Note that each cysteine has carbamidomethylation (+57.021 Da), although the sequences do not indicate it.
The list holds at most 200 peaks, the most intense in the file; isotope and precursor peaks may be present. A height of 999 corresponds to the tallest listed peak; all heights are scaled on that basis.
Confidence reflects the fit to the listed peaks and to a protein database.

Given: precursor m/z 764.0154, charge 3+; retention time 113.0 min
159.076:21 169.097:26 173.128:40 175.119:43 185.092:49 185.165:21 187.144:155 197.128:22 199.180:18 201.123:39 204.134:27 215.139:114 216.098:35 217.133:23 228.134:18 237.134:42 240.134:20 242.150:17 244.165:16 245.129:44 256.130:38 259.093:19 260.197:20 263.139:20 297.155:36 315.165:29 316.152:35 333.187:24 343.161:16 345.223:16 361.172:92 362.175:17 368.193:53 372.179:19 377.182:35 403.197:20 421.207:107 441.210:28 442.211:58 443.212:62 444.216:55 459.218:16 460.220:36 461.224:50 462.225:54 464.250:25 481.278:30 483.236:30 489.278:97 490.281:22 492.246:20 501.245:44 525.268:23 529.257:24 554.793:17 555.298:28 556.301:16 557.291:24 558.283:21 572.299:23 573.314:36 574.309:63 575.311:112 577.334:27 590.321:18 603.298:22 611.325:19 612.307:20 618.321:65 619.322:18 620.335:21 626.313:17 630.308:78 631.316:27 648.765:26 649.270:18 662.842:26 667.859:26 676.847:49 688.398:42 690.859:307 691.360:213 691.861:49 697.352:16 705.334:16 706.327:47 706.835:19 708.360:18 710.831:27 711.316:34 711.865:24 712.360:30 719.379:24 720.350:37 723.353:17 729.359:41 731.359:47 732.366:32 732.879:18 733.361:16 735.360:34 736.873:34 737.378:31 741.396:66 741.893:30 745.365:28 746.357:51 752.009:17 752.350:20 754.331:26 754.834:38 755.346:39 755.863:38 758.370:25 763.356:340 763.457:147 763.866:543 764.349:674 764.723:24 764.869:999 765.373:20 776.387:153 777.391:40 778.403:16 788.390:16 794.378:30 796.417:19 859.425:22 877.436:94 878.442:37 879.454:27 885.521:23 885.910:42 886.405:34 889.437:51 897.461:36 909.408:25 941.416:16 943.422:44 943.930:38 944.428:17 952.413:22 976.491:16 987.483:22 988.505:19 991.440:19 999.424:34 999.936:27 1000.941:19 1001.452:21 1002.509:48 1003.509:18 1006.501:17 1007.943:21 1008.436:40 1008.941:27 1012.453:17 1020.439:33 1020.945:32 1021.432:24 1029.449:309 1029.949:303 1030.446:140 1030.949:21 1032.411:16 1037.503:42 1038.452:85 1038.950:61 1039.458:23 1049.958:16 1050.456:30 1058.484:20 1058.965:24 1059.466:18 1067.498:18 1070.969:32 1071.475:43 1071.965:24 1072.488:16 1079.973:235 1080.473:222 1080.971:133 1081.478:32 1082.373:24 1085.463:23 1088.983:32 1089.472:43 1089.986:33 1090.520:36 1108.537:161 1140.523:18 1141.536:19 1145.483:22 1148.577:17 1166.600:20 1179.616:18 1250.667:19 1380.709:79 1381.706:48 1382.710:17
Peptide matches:
* ITGDDW(+31.99)DRGEHVTGTEGVSAR	favoured, 65%
Observed mass: 2289.024 Da
Explained peaks: y1 +R (175.119) | y3 +SA (333.187) | y5 +GV (489.278) | y6 +E (618.321) | y8 +GT (776.387) | y9 +T (877.436) | y11²⁺ +HV (557.291) | y19²⁺ (1038.452) | y20²⁺ +T (1088.983) | b2 +IT (215.139) | y8-H2O (758.370) | y9-H2O (859.425) | y16-H2O²⁺ (885.910) | y17-H2O²⁺ (943.422) | y19-H2O²⁺ (1029.449) | y20-H2O²⁺ (1079.973) | b2-H2O (197.128) | b11-H2O²⁺ (648.765) | b20-NH3²⁺ (1049.958) | a2 (187.144) | a3 (244.165) | GVSA internal (315.165) | y5 M+1 (490.281) | y6 M+1 (619.322) | b11-H2O²⁺ M+1 (649.270) | y8 M+1 (777.391) | y9 M+1 (878.442) | y16-H2O²⁺ M+1 (886.405) | y17-H2O²⁺ M+1 (943.930) | y17-H2O²⁺ M+2 (944.428) | y19-H2O²⁺ M+1 (1029.949) | y19-H2O²⁺ M+2 (1030.446) | y19-H2O²⁺ M+3 (1030.949) | y19²⁺ M+1 (1038.950) | y19²⁺ M+2 (1039.458) | b20-NH3²⁺ M+1 (1050.456) | y20-H2O²⁺ M+1 (1080.473) | y20-H2O²⁺ M+2 (1080.971) | y20-H2O²⁺ M+3 (1081.478)

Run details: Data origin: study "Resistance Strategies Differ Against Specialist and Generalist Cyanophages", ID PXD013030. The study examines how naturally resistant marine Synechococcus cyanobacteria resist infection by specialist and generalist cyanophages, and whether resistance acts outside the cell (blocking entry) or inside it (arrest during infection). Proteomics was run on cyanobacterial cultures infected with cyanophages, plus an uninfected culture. Sample conditions: organism: Synechococcus; treatment: cyanophage infection. Peptides were produced with trypsin as the protease. Acquired on Q Exactive with HCD.